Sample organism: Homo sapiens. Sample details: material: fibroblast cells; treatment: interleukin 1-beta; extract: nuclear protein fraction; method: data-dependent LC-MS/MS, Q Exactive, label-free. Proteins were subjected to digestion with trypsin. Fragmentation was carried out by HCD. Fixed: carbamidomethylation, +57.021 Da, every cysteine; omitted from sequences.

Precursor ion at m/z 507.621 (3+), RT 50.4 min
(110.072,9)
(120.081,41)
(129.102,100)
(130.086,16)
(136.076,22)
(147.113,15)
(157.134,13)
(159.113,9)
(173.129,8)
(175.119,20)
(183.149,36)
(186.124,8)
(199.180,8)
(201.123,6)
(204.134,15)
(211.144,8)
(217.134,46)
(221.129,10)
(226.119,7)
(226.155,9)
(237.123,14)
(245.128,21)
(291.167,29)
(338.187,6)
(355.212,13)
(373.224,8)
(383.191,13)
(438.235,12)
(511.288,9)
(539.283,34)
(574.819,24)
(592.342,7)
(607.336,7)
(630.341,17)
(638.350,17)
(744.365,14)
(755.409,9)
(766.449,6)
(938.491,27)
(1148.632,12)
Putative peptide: KPFPIGDKVTFSGK
How sure: very high, 99%
Modifications: none; Elemental formula: C72H113N17O19; Calculated mass: 1519.8399 Da; Intensity explained: 78%; Bonds covered: 10 of 13; Protein: Actin-binding LIM protein 3 (ABLIM3, O94929); Location: 113-126; Species: Homo sapiens; Precursor neutral mass: 1519.841 Da
Peak labels: 147.113 y1, 204.134 y2, 291.167 y3, 438.235 y4, 539.283 y5, 638.350 y6, 766.449 y7, 938.491 y9, 1148.632 y11, 574.819 y11++, 226.155 b2, 373.224 b3, 755.409 b7, 129.102 y1-H2O, 130.086 y1-NH3, 186.124 y2-H2O, 355.212 b3-H2O, 607.336 b11-NH3++, 173.129 int(VT-CO), 183.149 int(PI-CO), 201.123 int(VT), 211.144 int(PI), 217.134 int(PF-CO), 245.128 int(PF), 383.191 int(PIGD), 511.288 int(PIGDK), 120.081 immonium F